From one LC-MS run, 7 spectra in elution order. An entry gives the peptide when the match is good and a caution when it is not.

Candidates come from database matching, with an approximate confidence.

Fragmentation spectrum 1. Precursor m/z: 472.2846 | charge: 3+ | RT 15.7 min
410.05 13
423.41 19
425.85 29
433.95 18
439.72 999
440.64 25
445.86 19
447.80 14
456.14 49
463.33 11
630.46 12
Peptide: unassigned
Measured neutral mass: 1413.832 Da

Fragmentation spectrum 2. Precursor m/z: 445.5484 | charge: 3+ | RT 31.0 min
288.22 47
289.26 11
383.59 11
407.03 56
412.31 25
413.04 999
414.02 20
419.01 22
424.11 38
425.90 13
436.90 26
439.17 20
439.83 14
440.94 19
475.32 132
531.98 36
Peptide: no peptide assigned
Measured neutral mass: 1333.623 Da

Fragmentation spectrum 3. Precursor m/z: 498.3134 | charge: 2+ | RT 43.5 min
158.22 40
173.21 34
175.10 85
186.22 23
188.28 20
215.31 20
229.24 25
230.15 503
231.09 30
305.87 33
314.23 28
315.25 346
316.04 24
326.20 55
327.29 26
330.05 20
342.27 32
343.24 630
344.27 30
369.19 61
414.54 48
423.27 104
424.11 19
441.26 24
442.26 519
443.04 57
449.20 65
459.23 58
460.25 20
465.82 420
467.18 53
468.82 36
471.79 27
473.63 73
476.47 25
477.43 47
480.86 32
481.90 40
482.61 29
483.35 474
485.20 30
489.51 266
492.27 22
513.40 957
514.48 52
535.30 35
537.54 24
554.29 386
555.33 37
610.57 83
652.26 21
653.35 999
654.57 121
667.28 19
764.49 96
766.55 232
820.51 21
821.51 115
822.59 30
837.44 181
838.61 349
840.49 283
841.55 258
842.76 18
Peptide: [+229.1629]-IVAPPGGR
Posterior probability: 90%
Mods: a TMT 6/10/11-plex tag on the N-terminus; Intensity explained: 58%; Measured neutral mass: 994.612 Da
Assignments: y1 175.10, a1 315.25, b1 343.24, y4-NH3 369.19, b2 442.26, y5 483.35, prec-H2O++ 489.51, b3 513.40, b3 isotope 514.48, y6 554.29, y6 isotope 555.33, b4 610.57, y7 653.35, b6 764.49, b7 821.51, b7 isotope 822.59

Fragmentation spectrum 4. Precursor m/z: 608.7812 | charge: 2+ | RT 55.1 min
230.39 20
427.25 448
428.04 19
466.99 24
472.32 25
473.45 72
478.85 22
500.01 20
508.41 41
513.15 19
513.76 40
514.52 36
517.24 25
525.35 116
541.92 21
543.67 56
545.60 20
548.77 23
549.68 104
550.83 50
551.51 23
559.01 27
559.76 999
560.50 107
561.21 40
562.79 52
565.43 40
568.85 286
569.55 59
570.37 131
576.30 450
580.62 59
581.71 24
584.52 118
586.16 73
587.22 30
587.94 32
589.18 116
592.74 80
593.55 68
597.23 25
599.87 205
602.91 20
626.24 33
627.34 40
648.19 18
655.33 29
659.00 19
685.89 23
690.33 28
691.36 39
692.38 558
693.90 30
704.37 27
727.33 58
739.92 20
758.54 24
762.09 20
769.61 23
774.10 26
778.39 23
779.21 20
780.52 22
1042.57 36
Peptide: not identified
Measured neutral mass: 1215.548 Da

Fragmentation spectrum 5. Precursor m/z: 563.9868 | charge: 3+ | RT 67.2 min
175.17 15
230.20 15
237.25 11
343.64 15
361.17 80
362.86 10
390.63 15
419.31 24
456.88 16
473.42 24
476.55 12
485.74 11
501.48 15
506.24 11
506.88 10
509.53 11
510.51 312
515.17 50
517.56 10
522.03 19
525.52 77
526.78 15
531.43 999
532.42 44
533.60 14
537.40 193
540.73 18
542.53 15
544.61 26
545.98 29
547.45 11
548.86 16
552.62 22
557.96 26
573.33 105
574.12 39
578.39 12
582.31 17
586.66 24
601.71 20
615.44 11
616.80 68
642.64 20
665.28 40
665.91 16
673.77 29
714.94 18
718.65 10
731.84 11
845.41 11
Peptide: [+229.1629]-QAC[+57.0215]MLIRNLVSR
Posterior probability: 65%
Measured neutral mass: 1688.939 Da
Assignments: y3 361.17, b9++ 665.28

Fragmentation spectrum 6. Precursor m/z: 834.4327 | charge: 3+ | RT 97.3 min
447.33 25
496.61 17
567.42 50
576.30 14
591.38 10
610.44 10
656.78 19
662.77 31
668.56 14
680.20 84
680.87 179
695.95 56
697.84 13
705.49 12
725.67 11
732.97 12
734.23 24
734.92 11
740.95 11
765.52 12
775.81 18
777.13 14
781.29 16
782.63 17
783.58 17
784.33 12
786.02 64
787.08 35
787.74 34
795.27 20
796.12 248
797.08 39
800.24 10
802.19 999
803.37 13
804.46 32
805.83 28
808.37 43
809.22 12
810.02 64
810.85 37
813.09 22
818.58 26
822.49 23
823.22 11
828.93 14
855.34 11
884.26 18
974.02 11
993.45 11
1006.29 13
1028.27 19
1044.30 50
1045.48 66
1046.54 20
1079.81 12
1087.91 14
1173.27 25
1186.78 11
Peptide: none found
Measured neutral mass: 2500.276 Da

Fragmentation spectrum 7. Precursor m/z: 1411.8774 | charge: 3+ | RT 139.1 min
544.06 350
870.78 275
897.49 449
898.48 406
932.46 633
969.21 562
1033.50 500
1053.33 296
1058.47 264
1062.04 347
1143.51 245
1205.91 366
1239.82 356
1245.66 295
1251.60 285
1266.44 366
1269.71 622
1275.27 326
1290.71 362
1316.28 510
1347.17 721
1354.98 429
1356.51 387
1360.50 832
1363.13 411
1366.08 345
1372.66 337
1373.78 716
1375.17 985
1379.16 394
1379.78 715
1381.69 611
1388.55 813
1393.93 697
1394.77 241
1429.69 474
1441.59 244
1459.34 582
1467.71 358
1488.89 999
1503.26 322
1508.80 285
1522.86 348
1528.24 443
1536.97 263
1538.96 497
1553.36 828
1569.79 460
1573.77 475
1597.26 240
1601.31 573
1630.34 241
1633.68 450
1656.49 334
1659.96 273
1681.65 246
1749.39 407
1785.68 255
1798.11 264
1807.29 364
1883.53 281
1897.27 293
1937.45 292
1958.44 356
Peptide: not identified
Measured neutral mass: 4232.610 Da

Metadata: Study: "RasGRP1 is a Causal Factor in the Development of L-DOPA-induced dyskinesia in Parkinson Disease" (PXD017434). This sample is of Mus musculus origin. The study asks how striatal RasGRP1 contributes to L-DOPA-induced dyskinesia in a 6-hydroxydopamine lesioned mouse model of Parkinson disease. Striatum from wild type and RasGRP1 knockout mice treated with L-DOPA was analysed by TMT-labelled phosphoproteomics, with both genotypes multiplexed in each plex. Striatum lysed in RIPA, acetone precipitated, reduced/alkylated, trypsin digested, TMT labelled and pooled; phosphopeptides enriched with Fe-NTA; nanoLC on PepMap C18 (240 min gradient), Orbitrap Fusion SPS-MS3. Recorded for this sample: material: striatum; treatment: L-DOPA; extract: phosphopeptide enrichment (Fe-NTA). Proteolytic enzyme: trypsin. Fragment spectra were generated by CID and measured on Orbitrap Fusion. MS2 resolution: low (0.5 m/z tolerance).